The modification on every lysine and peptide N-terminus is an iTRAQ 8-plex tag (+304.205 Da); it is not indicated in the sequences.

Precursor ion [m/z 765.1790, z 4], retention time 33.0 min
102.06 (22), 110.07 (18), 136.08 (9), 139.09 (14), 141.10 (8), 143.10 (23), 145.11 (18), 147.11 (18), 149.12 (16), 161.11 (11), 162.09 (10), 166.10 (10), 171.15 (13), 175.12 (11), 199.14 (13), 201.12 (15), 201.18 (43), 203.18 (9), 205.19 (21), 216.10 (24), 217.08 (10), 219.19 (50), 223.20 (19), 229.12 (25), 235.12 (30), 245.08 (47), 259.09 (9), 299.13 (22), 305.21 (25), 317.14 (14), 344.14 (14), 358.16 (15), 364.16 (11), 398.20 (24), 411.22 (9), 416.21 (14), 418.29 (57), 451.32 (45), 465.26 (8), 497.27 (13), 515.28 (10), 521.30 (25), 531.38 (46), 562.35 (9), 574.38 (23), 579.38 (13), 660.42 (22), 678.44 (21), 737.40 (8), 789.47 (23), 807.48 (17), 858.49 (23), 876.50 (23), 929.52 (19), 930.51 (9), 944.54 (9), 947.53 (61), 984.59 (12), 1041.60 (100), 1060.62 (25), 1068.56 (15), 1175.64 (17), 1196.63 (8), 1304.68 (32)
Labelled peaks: 102.06 = E immonium; 110.07 = H immonium; 171.15 = int VV-28; 199.14 = int VV; 201.12 = int VT; 216.10 = int TN; 217.08 = int ES; 229.12 = int ID; 235.12 = int PH; 245.08 = int DE; 259.09 = int EE; 299.13 = int TNT-18; 305.21 = tag ion; 317.14 = int TNT; 344.14 = int DEV; 358.16 = int IDE; 364.16 = int PHE; 416.21 = int VTNT; 418.29 = b1; 451.32 = y1; 521.30 = y6^2; 531.38 = b2; 562.35 = y2-17; 660.42 = b3; 678.44 = y3; 789.47 = b4; 807.48 = y4; 858.49 = b5-18; 876.50 = b5; 929.52 = b6-18; 944.54 = y5; 947.53 = b6; 1041.60 = y6; 1060.62 = b7; 1175.64 = b8; 1304.68 = b9
Shortlist:
  LIEESAIDEVVVTNTVPHEVQK [0.99]
Modified residues: only the fixed ones; Elemental formula: C121[13C]14H225N33[15N]2O44; Bond coverage: 14 of 21; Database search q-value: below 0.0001; Neutral mass: 3056.687 Da

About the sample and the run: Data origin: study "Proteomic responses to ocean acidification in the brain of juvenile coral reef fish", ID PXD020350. Sample species: Acanthochromis polyacanthus. Conditions of this sample: material: whole brain; time: juvenile, 5 weeks old; extract: protein, tryptic peptides, SCX fractionated; mixed channels: control and elevated CO2 (short-term, long-term, inter-generational) for sensitive and tolerant parental phenotypes. The digest was prepared with trypsin. Note that the instrument was Q Exactive HF.